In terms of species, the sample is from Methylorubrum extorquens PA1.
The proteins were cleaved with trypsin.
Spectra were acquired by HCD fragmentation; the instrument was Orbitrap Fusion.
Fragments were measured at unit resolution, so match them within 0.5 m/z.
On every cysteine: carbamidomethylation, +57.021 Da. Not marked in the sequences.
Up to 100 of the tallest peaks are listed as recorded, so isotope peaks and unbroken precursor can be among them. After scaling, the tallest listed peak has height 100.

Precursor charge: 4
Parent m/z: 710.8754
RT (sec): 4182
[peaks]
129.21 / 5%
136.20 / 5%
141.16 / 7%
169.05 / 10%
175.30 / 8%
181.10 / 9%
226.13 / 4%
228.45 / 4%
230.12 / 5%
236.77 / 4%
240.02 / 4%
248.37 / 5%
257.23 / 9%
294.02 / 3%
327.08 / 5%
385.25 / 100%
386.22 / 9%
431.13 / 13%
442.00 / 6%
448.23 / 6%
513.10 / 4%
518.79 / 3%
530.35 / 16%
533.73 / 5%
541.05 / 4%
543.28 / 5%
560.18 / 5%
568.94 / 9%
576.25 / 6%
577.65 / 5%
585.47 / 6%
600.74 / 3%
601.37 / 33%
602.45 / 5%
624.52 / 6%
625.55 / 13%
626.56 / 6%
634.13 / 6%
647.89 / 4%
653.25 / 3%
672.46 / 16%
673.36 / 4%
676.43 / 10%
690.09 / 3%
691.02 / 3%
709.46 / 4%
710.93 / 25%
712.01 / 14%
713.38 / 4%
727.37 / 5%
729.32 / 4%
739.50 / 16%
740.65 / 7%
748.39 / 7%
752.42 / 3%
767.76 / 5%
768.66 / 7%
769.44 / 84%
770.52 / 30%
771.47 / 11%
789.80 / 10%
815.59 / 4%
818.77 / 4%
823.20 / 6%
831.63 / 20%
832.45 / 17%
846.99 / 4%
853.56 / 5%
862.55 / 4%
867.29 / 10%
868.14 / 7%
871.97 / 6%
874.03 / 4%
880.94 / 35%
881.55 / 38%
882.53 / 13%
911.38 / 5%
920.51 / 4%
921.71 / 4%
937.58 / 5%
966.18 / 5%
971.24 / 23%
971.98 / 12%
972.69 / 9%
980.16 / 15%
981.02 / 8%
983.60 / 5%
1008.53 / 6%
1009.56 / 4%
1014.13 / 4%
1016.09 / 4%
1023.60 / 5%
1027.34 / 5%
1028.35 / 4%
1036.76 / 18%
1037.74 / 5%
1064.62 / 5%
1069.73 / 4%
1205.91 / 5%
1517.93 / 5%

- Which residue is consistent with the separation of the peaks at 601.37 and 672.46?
  The spacing comes out at 71.09. That corresponds to alanine (A), residue mass 71.04.

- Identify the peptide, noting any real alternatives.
  PKTTLDDLALHPDDEVPTLPAAVQQR
Confidence: 0.99
Lower-ranked matches: none

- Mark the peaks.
  y1 = 175.30, y3 = 431.13, y4 = 530.35, y5 = 601.37, y6 = 672.46, y7 = 769.44, y7 2+ = 385.25, y8 = 882.53, y9 = 983.60, b2 = 226.13, b15 2+ = 831.63, b16 2+ = 880.94, b18 2+ = 980.16, b19 2+ = 1036.76, y7-NH3 = 752.42, b9-H2O = 937.58, b18-H2O 2+ = 971.24, y5 iso1 = 602.45, y6 iso1 = 673.36, y7 iso1 = 770.52

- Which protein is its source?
  RNA polymerase sigma factor (KEC54_27850, A0AAX3WHX2), residues 2 to 27; the same sequence is also encoded elsewhere (other genes: 1).

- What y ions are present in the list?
  y1, y3, y4, y5, y6, y7, y8 and y9.

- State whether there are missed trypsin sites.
  1 found, after K2.

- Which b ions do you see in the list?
  b2, b15, b16, b18 and b19.